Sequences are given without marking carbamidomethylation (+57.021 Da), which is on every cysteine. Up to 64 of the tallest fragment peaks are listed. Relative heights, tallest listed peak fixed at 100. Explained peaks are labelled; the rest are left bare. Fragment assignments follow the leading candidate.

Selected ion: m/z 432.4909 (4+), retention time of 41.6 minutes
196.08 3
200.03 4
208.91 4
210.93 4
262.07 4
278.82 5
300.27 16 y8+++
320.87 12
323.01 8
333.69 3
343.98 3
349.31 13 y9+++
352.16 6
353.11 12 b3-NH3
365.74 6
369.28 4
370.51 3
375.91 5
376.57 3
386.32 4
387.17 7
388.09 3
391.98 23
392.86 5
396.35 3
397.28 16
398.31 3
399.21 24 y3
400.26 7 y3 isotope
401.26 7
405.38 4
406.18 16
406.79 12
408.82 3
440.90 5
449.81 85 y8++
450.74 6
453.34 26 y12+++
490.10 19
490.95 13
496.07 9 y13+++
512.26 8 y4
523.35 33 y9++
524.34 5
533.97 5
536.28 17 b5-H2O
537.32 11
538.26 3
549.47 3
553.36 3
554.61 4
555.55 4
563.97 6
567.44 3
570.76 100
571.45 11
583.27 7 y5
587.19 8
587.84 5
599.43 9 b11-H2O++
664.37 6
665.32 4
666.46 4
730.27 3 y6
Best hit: QLQALKFPAM[+15.9949]AIHSR
Probability: 99%
Next best: none found
Modified residues: oxidation on M10
Theoretical neutral mass: 1725.9348 Da
Precursor error: -0.2 ppm
Backbone bonds with an ion: 8 of 14
Protein: RNA helicase (TCDM_04204, V5B1V6)
Taxon: Trypanosoma cruzi
Observed mass: 1725.934 Da
Residues the ladder does not order: Q1-L2, A4-K6, P8-A9, H13-R15

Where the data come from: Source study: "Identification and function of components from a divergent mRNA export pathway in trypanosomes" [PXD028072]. The sample originates from Trypanosoma cruzi Dm28c. The protein sample was treated with trypsin for digestion. MS instrument: LTQ Orbitrap XL ETD. Fragment m/z values are accurate only to about 0.5.